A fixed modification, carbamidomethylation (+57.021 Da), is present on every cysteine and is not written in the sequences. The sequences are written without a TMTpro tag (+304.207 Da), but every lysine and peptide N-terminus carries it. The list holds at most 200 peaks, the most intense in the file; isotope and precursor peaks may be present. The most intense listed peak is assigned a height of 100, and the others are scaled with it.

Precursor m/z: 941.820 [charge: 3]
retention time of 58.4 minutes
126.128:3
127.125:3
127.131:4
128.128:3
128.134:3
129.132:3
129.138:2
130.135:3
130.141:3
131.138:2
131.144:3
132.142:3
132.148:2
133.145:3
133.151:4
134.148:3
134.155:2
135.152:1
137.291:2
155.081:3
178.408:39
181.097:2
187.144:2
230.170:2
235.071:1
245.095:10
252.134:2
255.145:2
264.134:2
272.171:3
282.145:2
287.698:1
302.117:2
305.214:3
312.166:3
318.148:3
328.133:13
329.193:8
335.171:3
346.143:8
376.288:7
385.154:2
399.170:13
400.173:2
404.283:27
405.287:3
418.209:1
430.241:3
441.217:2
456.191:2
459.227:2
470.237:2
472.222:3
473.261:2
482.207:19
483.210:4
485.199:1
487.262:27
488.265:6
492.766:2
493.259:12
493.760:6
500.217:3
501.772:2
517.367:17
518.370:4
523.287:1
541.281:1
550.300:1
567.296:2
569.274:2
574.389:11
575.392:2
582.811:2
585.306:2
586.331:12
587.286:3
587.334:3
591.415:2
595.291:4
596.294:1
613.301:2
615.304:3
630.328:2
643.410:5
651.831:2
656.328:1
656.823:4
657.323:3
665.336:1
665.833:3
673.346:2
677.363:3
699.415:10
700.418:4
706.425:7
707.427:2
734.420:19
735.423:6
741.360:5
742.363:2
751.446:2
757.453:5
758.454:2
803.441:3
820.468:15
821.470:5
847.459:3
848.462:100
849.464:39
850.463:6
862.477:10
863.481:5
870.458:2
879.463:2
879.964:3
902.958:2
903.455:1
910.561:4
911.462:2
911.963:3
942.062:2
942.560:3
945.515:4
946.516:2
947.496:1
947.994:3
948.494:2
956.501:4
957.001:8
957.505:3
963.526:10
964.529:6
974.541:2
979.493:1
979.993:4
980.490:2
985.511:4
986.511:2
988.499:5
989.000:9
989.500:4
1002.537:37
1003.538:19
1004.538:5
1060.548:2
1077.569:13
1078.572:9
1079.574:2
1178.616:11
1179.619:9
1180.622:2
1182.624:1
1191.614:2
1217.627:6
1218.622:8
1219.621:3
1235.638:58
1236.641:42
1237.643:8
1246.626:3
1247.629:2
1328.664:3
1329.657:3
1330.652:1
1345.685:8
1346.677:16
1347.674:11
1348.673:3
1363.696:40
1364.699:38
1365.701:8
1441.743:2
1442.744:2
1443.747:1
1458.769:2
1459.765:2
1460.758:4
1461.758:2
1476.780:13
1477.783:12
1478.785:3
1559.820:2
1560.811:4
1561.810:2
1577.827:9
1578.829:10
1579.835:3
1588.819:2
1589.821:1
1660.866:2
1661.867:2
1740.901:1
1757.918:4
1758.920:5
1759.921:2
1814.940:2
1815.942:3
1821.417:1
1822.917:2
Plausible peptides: {"VLGCNPGPM[+15.9949]TLQGTNTYLVGTGPR": "99%"}
PTMs: oxidation on M9 | Elemental formula: C115[13C]7H200N32[15N]2O38S2 | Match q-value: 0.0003 | From protein: Endoribonuclease LACTB2 (LACTB2, Q53H82) | Protein positions: 18-41 | Measured neutral mass: 2822.438 Da
Peak identities: b5 848.46, y12 1235.64, y12 M+1 1236.64, y13 1363.70, b5 M+1 849.46, y13 M+1 1364.70, b7 1002.54, b1 404.28, y5 487.26, b4 734.42, b7 M+1 1003.54, b2 517.37, y13-NH3 1346.68, a5 820.47, y10 1077.57, internal-PM[+15.9949]T-H2O 328.13, internal-PGPM[+15.9949] 399.17, y14 1476.78, y6 586.33, y14 M+1 1477.78, y13-NH3 M+1 1347.67, b3 574.39, y11 1178.62, y15 M+1 1578.83, y7 699.42, y9 963.53, y8 862.48, internal-PM[+15.9949] 245.10, y10 M+1 1078.57, y15 1577.83, y11 M+1 1179.62, y19^2 M+1 989.00, y12 M+2 1237.64, y13 M+2 1365.70, y12-NH3 1218.62, y3 329.19, internal-PM[+15.9949]T 346.14, y13-H2O 1345.69, y19-CH4SO^2 M+1 957.00, a1 376.29, a4 706.43, b4 M+1 735.42, y5 M+1 488.27, y9 M+1 964.53, y12-H2O 1217.63, b5 M+2 850.46, y17-CH4SO M+1 1758.92, y8 M+1 863.48, y19^2 988.50, a5 M+1 821.47, b7 M+2 1004.54, b6 945.52, y15-NH3 1560.81, b11 1460.76, reporter 127.13, y17-CH4SO 1757.92, y19-CH4SO^2 956.50, y19^2 M+2 989.50, b2 M+1 518.37, y19-NH3^2 979.99, reporter 133.15, y7 M+1 700.42, b7-NH3 985.51, reporter 133.15, reporter 126.13, reporter 128.13, internal-PGPM[+15.9949]T 500.22, reporter 132.14, reporter 130.14, y6 M+1 587.33, reporter 131.14, y14 M+2 1478.79, y19-CH4SO^2 M+2 957.51, y17^2 M+1 911.96, whole tag 305.21, reporter 134.15, y4 430.24, y13-NH3 M+2 1348.67, y17-CH4SO^2 M+1 879.96, y15 M+2 1579.84, y3-NH3 312.17, reporter 129.13, y18-CH4SO M+1 1815.94, y12-NH3 M+1 1219.62, y2 272.17, b10-H2O 1329.66, internal-PM[+15.9949]TLQ 587.29, b1 M+1 405.29, reporter 130.14, reporter 127.13, b9 1246.63, reporter 128.13, internal-PG 155.08, reporter 134.16, internal-PGPM[+15.9949]TL 613.30, reporter 132.15, reporter 131.14, b6 M+1 946.52, internal-PM[+15.9949]TL 459.23, y14-NH3 1459.77, y15-NH3 M+1 1561.81, b3 M+1 575.39, y17^2 911.46, reporter 129.14, y19-NH3^2 M+1 980.49, internal-PGPM[+15.9949] M+1 400.17, y10-NH3 1060.55, internal-GPM[+15.9949] 302.12, b11 M+1 1461.76, y16-CH4SO M+1 1661.87, b7-NH3 M+1 986.51, y5-NH3 470.24, b11-H2O 1442.74, y2-NH3 255.15, internal-PGP 252.13, y17-CH4SO^2 879.46, y13-H2O^2 673.35, y14-H2O 1458.77, a7 974.54, y18-CH4SO 1814.94, y17-CH4SO M+2 1759.92, a4 M+1 707.43, y9-H2O^2 473.26, b9 M+1 1247.63, y16-CH4SO 1660.87, y11 M+2 1180.62, y15-H2O 1559.82, y10 M+2 1079.57, b12 1588.82, b9-CH4SO 1182.62, reporter 135.15, b12 M+1 1589.82, y19-H2O^2 979.49, b10-H2O M+1 1330.65, b11-H2O M+1 1443.75

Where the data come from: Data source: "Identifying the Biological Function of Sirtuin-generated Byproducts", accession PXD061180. The sample material stems from Homo sapiens. The sample: strain: HCT116; material: cell lysate; extract: soluble fraction after 48-58 °C heat gradient; multiplexed treatments: water control, O-acetyl-ADP-ribose, ADP-ribose, nicotinamide, NAD, AMP (1 mM each). Proteins were digested with trypsin. Precursors were fragmented using HCD; instrument: Orbitrap Fusion Lumos.